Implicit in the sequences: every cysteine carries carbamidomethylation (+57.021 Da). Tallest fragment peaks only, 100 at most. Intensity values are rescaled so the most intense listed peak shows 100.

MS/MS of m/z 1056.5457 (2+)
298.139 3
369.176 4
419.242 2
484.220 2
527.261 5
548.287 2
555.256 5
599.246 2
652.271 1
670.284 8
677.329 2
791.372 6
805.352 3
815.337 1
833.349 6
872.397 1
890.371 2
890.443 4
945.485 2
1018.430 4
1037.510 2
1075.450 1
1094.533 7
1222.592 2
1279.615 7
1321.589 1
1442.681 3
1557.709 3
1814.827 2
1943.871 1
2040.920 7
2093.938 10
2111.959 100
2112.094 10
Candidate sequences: not identified
Observed mass: 2111.077 Da

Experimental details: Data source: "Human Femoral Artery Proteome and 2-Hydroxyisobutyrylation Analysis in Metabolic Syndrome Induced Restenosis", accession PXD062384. Organism of origin: Homo sapiens. Tissue ground in liquid nitrogen, lysed in Triton X-100 buffer with protease inhibitors, acetone precipitated, trypsin digested, reduced and alkylated, desalted on Strata X SPE; Khib peptide enrichment for the modification analysis; timsTOF Pro LC-MS/MS. Proteolytic enzyme: trypsin. MS/MS acquired on timsTOF Pro. Fragment peaks have been charge-reduced to 1+ wherever their charge could be determined.